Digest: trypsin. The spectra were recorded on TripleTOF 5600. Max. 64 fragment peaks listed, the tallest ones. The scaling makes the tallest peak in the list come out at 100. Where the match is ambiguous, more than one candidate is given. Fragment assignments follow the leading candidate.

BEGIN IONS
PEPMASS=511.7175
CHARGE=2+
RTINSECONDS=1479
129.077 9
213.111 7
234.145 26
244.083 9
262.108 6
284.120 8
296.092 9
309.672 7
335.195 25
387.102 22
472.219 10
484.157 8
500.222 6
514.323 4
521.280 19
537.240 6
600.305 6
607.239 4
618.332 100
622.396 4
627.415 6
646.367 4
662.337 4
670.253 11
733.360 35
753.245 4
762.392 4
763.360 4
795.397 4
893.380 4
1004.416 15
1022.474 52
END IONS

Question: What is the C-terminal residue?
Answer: Lysine, written K.

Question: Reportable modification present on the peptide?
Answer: Yes, list carbamidomethylation on C2.

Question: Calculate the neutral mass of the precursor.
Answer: Result 1021.420 Da; calc: (m/z − 1.00728) × 2.

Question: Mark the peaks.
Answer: y2 (234.145); y5++ (309.672); y3 (335.195); b3-H2O (387.102); b4-H2O (484.157); int. DPWT (500.222); y4 (521.280); y5-H2O (600.305); y5 (618.332); y6 (733.360); y7 (893.380)

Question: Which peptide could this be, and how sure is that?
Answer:
- EC[+57.0215]DPWTSK (prob. 0.99)